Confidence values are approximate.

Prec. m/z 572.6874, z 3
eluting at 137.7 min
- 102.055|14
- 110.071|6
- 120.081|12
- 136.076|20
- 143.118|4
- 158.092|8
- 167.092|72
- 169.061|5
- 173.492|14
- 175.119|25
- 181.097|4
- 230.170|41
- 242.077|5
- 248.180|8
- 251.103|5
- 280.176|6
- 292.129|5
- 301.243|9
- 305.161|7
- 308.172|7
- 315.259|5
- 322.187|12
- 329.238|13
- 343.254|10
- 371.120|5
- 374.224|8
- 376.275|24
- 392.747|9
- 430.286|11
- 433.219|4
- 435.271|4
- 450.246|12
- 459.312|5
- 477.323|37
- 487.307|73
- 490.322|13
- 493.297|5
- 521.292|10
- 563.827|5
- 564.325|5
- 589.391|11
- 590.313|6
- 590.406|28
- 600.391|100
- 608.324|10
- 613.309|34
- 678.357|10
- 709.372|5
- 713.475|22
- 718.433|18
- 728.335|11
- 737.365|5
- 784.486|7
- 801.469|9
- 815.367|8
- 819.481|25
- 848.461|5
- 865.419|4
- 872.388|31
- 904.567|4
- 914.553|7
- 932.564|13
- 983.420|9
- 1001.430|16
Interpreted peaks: y1 376.28; y2 477.32; y3 590.41; y4 784.49; y4 2+ 392.75; b1 343.25; b2 490.32; b3 589.39; b4 718.43; b5 819.48; b6 932.56; b7 2+ 563.83; y2-H2O 459.31; b5-H2O 801.47; b6-H2O 914.55; a1 315.26; a6 904.57; immonium E 102.06; immonium H 110.07; immonium F 120.08; whole tag 230.17; b7 2+ iso1 564.33
Match: [TMT6plex]-LFVETLH[Carbamidomethyl]ITK[TMT6plex] (very likely, 90%)
Molecular formula: C75[13C]8H136N16[15N]2O20
Precursor error: +1.0 ppm
Intensity explained: 33%
Bonds covered: 9 of 9
Measured neutral mass: 1715.040 Da
Residues the ladder does not order: none

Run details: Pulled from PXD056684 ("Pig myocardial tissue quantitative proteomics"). The sample material stems from Sus scrofa domesticus. Sample details: strain: Large White; material: myocardial tissue. Enzyme: trypsin. Instrument = Orbitrap Fusion; fragmentation = HCD.